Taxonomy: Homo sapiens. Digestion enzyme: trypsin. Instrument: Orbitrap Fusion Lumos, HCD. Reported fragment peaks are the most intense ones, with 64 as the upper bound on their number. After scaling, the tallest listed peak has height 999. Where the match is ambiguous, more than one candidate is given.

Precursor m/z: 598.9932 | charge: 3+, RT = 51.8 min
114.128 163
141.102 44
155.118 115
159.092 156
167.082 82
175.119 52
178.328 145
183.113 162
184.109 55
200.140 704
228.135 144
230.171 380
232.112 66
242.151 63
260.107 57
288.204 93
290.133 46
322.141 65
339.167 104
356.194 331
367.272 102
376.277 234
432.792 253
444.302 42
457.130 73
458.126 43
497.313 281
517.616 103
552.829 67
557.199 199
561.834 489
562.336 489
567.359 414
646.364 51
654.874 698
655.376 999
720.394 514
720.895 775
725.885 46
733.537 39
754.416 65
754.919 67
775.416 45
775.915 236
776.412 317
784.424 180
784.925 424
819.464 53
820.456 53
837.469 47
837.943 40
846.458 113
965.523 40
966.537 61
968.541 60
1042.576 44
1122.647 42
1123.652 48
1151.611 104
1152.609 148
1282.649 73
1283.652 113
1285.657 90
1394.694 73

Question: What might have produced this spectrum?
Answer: NLQMWEEMK(tmt)K(tmt)
P(correct): 0.99

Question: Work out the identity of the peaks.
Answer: 159.092 immonium W, 200.140 a2, 228.135 b2, 230.171 whole tag, 232.112 QM-CO internal, 242.151 LQ internal, 260.107 QM internal, 339.167 b3-NH3, 356.194 b3, 367.272 y2^2, 376.277 y1, 432.792 y3^2, 497.313 y4^2, 552.829 y5-H2O^2, 561.834 y5^2, 562.336 y5^2 isotope, 646.364 y6-NH3^2, 654.874 y6^2, 655.376 y6^2 isotope, 720.394 y7^2, 720.895 y7^2 isotope, 733.537 y2, 775.416 y8-H2O^2, 775.915 y8-NH3^2, 776.412 y8-NH3^2 isotope, 784.424 y8^2

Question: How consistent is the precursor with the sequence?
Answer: From the calculated m/z, 598.9931, an error of +0.2 ppm follows.

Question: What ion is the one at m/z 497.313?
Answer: The m/z 497.313 peak is y4^2, meaning the last 4 residues (EMKK), charge 2+.

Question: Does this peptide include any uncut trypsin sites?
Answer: 1, C-terminal to K9.

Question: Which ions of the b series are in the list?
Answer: b2 and b3.